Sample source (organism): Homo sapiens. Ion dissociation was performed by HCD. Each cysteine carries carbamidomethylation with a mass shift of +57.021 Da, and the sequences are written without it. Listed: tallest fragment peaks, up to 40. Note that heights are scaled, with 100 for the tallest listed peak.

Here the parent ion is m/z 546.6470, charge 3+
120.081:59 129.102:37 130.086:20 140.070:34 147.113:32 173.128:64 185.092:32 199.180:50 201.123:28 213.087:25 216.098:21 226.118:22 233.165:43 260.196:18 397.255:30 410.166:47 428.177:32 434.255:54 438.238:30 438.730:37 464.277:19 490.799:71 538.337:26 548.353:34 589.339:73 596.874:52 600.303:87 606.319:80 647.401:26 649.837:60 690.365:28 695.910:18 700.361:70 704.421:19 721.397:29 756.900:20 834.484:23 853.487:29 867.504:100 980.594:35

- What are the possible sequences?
  #1 ETNTVLLGGLKDHLK: 0.99

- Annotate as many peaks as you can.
  y8 (867.504); y9 2+ (490.799); y8 2+ (434.255); y11 2+ (596.874); y1-H2O (129.102); y9 (980.594); b4-H2O (428.177); y1 (147.113); y3 (397.255); y12 2+ (647.401); y10-H2O 2+ (538.337); b2-H2O (213.087); y1-NH3 (130.086); y13 2+ (704.421); y13-NH3 2+ (695.910); y2 (260.196)

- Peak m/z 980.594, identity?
  The peak at m/z 980.594 is y9: the last 9 residues (LGGLKDHLK), charge 1+.

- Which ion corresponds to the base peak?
  That's y8 at m/z 867.504, in other words the last 8 residues (GGLKDHLK), charge 1+.